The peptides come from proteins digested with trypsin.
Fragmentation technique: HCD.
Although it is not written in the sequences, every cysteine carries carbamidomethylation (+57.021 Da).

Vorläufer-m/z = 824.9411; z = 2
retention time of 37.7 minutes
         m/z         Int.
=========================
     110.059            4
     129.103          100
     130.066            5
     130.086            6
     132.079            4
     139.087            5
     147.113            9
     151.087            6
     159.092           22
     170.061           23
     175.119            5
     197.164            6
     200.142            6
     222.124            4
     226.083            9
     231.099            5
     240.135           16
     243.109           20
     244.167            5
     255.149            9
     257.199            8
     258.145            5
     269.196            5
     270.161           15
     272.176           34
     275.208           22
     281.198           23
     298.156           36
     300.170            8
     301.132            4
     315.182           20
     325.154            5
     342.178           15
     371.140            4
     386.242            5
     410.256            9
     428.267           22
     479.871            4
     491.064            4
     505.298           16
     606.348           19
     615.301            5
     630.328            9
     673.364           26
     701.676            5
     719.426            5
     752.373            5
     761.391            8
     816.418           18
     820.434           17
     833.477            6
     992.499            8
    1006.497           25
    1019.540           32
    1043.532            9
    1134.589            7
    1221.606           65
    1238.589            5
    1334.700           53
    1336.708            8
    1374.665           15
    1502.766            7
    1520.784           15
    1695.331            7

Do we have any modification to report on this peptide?
No modifications to list.

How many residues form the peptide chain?
Its length is 13 residues.

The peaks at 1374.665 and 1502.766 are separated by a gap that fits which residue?
Spacing 128.101 -> lysine (K), residue mass 128.095.

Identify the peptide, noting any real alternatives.
KWISDWNLTTEKK (99%)

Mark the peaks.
{"y1": 147.11, "y2": 275.21, "y4": 505.30, "y5": 606.35, "y6": 719.43, "y7": 833.48, "y8": 1019.54, "y9": 1134.59, "y10": 1221.61, "y11": 1334.70, "y12": 1520.78, "b2": 315.18, "b3": 428.27, "b5": 630.33, "b8": 1043.53, "b11": 1374.67, "b12": 1502.77, "y1-18": 129.10, "y1-17": 130.09, "y2-18": 257.20, "y3-18": 386.24, "y12-17^2": 752.37, "b2-17": 298.16, "b3-18": 410.26, "int(TE)": 231.10, "int(EK-18)": 240.14, "int(EK)": 258.15, "int(WI-28)": 272.18, "int(WI)": 300.17, "int(WN)": 301.13, "immonium W": 159.09}

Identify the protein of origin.
Eukaryotic translation initiation factor 3 subunit M (EIF3M, Q7L2H7), residues 149 to 161.

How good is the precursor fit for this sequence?
Compared with the calculated m/z (824.9383), the error amounts to +3.4 ppm.

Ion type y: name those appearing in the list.
y1, y2, y4, y5, y6, y7, y8, y9, y10, y11 and y12.

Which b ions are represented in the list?
b2, b3, b5, b8, b11 and b12.